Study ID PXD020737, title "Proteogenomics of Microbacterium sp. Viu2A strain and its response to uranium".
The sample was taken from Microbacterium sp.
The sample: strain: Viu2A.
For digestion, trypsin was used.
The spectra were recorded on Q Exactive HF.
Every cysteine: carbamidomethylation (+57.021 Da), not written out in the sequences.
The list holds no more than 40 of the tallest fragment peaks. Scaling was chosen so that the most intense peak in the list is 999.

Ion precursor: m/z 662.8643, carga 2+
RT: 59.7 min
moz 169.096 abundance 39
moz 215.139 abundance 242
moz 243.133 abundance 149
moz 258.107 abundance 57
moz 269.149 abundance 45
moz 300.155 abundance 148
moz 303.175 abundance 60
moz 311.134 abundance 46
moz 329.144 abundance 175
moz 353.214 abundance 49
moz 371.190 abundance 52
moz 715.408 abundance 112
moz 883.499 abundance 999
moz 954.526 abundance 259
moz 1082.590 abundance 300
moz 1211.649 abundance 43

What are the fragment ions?
303.175 = y3 +GAR; 715.408 = y7; 883.499 = y9 +PA; 954.526 = y10 +A; 1082.590 = y12 +GA; 1211.649 = y13 +E; 243.133 = b2 +IE; 300.155 = b3 +G; 371.190 = b4 +A; 215.139 = a2; 169.096 = internal AP; 258.107 = internal EGA; 329.144 = internal EGAA

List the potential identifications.
IEGAAPAALVEGAR
ID confidence: almost certain, 99%

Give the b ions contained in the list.
b2, b3 and b4.